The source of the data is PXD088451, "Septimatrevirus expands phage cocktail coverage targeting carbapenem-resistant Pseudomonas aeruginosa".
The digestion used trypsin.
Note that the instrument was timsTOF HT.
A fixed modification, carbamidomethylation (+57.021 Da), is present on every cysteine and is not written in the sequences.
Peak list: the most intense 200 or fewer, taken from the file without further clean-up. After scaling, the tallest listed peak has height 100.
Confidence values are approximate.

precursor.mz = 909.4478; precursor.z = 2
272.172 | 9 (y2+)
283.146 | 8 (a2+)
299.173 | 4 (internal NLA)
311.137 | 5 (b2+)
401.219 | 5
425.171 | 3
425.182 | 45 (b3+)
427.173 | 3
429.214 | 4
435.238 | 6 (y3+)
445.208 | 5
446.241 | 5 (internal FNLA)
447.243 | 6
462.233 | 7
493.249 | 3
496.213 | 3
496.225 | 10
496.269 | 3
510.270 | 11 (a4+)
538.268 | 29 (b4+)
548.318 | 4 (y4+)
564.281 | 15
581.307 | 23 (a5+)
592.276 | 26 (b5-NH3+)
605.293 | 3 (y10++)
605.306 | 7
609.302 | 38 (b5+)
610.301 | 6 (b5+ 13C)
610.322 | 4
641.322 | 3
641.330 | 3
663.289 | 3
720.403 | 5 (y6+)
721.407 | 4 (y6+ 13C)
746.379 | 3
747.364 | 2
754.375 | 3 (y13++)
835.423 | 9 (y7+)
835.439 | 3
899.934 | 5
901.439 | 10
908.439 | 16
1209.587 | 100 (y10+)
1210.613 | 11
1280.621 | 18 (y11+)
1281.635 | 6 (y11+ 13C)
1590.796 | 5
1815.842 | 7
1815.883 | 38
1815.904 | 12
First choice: YFNLAPNYDATLYPR (confident)
Mods: none | Chemical formula: C86H120N20O24 | Mass error: +1.4 ppm | Bonds covered: 9 of 14 | Cleavage: one end was not made by the enzyme | Residues whose order the peaks leave open: Y1-F2, P6-Y8, A10-T11, P14-R15